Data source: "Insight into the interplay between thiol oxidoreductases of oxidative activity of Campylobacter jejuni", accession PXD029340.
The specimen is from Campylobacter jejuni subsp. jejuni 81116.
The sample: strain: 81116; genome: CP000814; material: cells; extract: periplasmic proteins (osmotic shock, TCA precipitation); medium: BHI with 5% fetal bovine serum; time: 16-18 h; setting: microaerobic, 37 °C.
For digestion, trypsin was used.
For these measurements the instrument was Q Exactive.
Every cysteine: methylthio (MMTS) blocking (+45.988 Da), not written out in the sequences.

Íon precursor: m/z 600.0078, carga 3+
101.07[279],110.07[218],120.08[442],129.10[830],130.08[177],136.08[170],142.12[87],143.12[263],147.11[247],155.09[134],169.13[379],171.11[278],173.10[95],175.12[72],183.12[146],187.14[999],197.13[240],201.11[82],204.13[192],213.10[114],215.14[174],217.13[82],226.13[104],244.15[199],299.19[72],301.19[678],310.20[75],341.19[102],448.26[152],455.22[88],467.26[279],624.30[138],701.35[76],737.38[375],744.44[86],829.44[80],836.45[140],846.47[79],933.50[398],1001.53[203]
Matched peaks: 147.11 [y1], 204.13 [y2], 301.19 [y3], 448.26 [y4], 1001.53 [y9], 215.14 [b2], 129.10 [y1-H2O], 130.08 [y1-NH3], 197.13 [b2-H2O], 187.14 [a2], 701.35 [internal-PDIEVF], 120.08 [F immonium]
Call: TIQAVGVKPDIEVFPGK
Reliability: fairly confident
Theoretical neutral mass: 1797.0036 Da | Intensity explained: 49% | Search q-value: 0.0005 | Observed mass: 1797.002 Da | Order not shown by the fragments: T1-I2, Q3-K8, P9-V13